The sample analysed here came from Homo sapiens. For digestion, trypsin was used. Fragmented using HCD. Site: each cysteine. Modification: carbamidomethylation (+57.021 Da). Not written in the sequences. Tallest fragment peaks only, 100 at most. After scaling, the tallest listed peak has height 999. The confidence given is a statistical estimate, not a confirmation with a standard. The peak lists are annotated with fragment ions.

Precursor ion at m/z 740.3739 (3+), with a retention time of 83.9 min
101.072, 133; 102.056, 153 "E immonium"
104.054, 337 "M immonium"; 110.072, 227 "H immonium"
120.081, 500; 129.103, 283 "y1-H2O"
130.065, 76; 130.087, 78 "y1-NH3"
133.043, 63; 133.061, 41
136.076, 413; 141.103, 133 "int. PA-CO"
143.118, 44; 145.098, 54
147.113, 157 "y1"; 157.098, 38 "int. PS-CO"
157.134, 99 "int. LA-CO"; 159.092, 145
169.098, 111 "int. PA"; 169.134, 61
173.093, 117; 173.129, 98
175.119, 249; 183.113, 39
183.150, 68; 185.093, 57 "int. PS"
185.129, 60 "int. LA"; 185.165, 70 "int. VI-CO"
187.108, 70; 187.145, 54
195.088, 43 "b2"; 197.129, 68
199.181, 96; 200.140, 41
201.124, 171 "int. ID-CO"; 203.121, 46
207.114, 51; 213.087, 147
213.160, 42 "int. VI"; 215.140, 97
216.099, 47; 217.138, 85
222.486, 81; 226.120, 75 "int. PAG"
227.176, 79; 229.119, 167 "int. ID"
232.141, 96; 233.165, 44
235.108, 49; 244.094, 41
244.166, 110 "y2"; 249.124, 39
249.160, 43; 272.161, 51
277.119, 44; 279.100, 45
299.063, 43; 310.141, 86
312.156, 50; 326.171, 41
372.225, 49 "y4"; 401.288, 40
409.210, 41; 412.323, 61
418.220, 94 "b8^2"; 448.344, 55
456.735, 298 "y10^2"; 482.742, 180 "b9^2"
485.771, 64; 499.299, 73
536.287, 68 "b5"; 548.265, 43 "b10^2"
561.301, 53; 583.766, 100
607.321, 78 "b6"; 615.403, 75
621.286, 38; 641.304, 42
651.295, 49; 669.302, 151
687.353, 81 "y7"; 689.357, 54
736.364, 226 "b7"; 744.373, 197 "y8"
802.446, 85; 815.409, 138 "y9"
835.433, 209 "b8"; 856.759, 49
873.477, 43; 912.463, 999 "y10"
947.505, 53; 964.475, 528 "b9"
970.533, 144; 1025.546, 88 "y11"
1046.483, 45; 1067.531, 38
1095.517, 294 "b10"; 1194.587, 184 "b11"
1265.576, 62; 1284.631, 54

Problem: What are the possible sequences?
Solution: GHIDLAEVEMVIPAGPSMGAPK
Estimated probability: 90%